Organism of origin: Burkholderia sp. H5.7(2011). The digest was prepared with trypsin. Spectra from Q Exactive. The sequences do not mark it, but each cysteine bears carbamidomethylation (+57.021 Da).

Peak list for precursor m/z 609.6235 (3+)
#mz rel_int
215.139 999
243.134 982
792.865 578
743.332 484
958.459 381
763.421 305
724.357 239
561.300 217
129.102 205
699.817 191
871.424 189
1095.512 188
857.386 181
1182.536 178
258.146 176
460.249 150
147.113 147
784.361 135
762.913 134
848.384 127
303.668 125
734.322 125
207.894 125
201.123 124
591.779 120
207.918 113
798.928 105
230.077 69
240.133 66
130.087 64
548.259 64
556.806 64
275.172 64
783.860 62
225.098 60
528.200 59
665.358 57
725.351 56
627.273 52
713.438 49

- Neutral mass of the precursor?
  First m/z − 1.00728, then × 3: 1825.849 Da.

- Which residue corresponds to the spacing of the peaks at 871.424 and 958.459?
  Between the peaks lies a gap of 87.035, matching serine (S), for which the residue mass is 87.032.

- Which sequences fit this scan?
  IEVSSESHSFYTGQQK [99%]

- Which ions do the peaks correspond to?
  {"129.102": "y1-18", "130.087": "y1-17", "147.113": "y1", "215.139": "a2", "225.098": "SH internal", "243.134": "b2", "258.146": "y2-17", "275.172": "y2", "460.249": "y4", "548.259": "y9^2", "561.300": "y5", "591.779": "y10^2", "699.817": "y12^2", "724.357": "y6", "734.322": "y13-18^2", "743.332": "y13^2", "783.860": "y14-18^2", "784.361": "y14-17^2", "792.865": "y14^2", "848.384": "y15-18^2", "857.386": "y15^2", "871.424": "y7", "958.459": "y8", "1095.512": "y9", "1182.536": "y10"}